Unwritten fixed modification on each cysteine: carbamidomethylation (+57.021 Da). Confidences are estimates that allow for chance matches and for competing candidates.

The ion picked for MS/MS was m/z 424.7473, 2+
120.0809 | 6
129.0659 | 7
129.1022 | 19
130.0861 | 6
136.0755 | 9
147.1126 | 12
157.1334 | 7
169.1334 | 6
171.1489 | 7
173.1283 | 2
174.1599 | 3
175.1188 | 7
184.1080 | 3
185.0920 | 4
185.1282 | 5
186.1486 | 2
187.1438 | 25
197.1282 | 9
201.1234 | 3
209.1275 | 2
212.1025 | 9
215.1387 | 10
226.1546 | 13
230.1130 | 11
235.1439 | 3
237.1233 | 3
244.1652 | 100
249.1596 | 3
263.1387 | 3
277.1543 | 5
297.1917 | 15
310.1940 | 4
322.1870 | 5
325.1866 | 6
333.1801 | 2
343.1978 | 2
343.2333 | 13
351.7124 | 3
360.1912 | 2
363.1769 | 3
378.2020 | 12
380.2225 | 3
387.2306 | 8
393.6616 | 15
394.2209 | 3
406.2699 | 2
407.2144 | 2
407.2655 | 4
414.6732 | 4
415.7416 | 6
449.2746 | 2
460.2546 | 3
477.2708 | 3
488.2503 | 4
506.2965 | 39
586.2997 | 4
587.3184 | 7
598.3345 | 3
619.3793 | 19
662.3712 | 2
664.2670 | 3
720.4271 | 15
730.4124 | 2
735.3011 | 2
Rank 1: GATLYVPK
How sure: 99%
Mods: none
Molecular formula: C40H65N9O11
Error: -0.4 ppm
Bond coverage: 6 of 7
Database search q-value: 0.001
Measured neutral mass: 847.480 Da
Peak assignments: y1+ = 147.1126 | y2+ = 244.1652 | y3+ = 343.2333 | y4+ = 506.2965 | y5+ = 619.3793 | y5++ = 310.1940 | y6+ = 720.4271 | b2+ = 129.0659 | b3+ = 230.1130 | b4+ = 343.1978 | y1-H2O+ = 129.1022 | y1-NH3+ = 130.0861 | y2-H2O+ = 226.1546 | y6-H2O++ = 351.7124 | y7-H2O++ = 387.2306 | b3-H2O+ = 212.1025 | b4-H2O+ = 325.1866 | b5-H2O+ = 488.2503 | b6-H2O+ = 587.3184 | precursor-H2O++ = 415.7416 | VP-CO internal = 169.1334 | TL-CO internal = 187.1438 | VP internal = 197.1282 | TL internal = 215.1387 | YV-CO internal = 235.1439 | LY-CO internal = 249.1596 | YV internal = 263.1387 | LY internal = 277.1543 | YVP internal = 360.1912 | TLY internal = 378.2020 | TLYV internal = 477.2708 | Imm-Y = 136.0755

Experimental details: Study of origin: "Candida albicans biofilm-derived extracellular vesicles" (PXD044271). The sample is from Candida albicans. Recorded for this sample: strain: SC5314; material: biofilm-derived extracellular vesicles; medium: RPMI 1640 with HEPES; time: 48 h biofilm growth. Cleaved with trypsin. What were the spectra measured on? Q Exactive HF.